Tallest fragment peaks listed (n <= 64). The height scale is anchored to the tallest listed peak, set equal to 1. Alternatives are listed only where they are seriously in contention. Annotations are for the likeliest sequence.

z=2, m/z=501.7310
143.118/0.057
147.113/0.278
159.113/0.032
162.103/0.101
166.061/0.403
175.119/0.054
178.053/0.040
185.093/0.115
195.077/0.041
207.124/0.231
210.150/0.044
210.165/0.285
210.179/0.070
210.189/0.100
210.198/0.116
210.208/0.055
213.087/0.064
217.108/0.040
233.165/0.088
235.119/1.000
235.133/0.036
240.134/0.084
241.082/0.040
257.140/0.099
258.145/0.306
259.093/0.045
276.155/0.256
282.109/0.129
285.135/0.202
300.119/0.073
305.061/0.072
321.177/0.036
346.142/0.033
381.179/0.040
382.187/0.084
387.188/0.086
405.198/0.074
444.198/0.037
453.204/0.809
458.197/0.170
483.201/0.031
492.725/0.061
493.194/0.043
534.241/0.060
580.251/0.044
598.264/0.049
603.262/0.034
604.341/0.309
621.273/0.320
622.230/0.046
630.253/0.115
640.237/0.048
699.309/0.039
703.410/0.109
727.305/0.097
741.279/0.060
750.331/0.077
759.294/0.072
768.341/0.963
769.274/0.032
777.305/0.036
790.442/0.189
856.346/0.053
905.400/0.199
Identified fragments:
| m/z | ion |
|---|---|
| 147.113 | y1 |
| 207.124 | a2 |
| 217.108 | b2-H2O |
| 235.119 | b2 |
| 241.082 | internal EE-H2O |
| 257.140 | internal HF-CO |
| 258.145 | y2-H2O |
| 259.093 | internal EE |
| 276.155 | y2 |
| 285.135 | internal HF |
| 382.187 | b3 |
| 387.188 | y3-H2O |
| 405.198 | y3 |
| 444.198 | y7-H2O++ |
| 453.204 | y7++ |
| 492.725 | p-H2O++ |
| 493.194 | internal FSEE |
| 534.241 | y4 |
| 580.251 | b5-H2O |
| 598.264 | b5 |
| 603.262 | y5-H2O |
| 621.273 | y5 |
| 699.309 | a6 |
| 727.305 | b6 |
| 750.331 | y6-H2O |
| 768.341 | y6 |
| 856.346 | b7 |
| 905.400 | y7 |
Peptide call: PHFSEEEK - very strong, 99%
Mods: none
Formula: C44H63N11O16
Calculated monoisotopic mass: 1001.4454 Da
Precursor error: +2.0 ppm
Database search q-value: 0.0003
Source protein: Neuroendocrine protein 7B2 (Scg5, P12961)
Organism: Mus musculus
Observed mass: 1001.447 Da
Cleavage: one end was not made by the enzyme
Order taken from the database: none

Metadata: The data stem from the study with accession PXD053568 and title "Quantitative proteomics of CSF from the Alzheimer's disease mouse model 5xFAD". The sample was obtained from Mus musculus. The study tests how amyloid pathology in the 5xFAD Alzheimer's disease mouse model changes the cerebrospinal fluid proteome, using an improved CSF collection method. CSF from 7-month-old 5xFAD mice and wild-type littermates (n = 5 each) was analysed by label-free LC-MS/MS with both data-dependent and data-independent acquisition. The protease here was trypsin. Instrument = Q Exactive HF; fragmentation = HCD.